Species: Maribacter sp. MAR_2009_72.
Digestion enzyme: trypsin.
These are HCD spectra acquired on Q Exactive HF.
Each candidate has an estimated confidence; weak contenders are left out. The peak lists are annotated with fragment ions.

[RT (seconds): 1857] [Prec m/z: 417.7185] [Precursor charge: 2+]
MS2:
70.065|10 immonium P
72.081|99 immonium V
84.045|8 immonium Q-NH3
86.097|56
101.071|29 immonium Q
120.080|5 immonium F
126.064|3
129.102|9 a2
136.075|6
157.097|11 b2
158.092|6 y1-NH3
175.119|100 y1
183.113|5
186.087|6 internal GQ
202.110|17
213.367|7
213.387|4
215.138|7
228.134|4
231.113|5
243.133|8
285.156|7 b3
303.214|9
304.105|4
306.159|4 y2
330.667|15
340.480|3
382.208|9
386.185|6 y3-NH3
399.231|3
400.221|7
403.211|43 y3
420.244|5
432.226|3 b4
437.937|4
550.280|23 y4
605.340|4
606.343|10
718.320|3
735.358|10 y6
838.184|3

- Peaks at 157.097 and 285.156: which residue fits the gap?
  Gap 128.059: glutamine (Q), residue mass 128.059.

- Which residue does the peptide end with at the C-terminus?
  Residue: arginine (R).

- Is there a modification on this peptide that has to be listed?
  None to report.

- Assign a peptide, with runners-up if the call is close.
  VGQFPMR
Estimated confidence: secure, 99%